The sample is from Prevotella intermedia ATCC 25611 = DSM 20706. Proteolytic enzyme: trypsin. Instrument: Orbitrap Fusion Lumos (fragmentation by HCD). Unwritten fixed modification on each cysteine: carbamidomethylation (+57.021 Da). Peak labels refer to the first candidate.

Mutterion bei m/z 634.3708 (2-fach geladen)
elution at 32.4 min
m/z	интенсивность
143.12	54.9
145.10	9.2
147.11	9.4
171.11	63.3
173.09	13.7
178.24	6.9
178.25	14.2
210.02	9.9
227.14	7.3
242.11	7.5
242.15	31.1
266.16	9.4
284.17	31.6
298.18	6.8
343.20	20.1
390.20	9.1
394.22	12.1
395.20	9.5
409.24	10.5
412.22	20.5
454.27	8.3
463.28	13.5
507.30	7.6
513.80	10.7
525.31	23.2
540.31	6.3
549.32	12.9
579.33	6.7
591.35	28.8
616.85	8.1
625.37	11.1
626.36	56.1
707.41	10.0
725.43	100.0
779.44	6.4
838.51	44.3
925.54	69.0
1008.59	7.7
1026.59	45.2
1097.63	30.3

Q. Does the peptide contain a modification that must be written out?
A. No, nothing to report.

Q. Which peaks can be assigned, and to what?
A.
| m/z | ion |
|---|---|
| 147.11 | y1 +K |
| 284.17 | y2 +H |
| 525.31 | y4 +LQ |
| 626.36 | y5 +T |
| 725.43 | y6 +V |
| 838.51 | y7 +I |
| 925.54 | y8 +S |
| 463.28 | y8²⁺ |
| 1026.59 | y9 +T |
| 513.80 | y9²⁺ |
| 1097.63 | y10 +A |
| 549.32 | y10²⁺ |
| 171.11 | b2 +GL |
| 242.15 | b3 +A |
| 343.20 | b4 +T |
| 266.16 | y2-H2O |
| 394.22 | y3-H2O |
| 395.20 | y3-NH3 |
| 707.41 | y6-H2O |
| 454.27 | y8-H2O²⁺ |
| 1008.59 | y9-H2O |
| 540.31 | y10-H2O²⁺ |
| 143.12 | a2 |
| 625.37 | precursor-H2O²⁺ |
| 145.10 | int(AT-CO) |
| 173.09 | int(AT) |

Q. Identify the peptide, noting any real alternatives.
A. {"GLATSIVTLQHK": 0.99}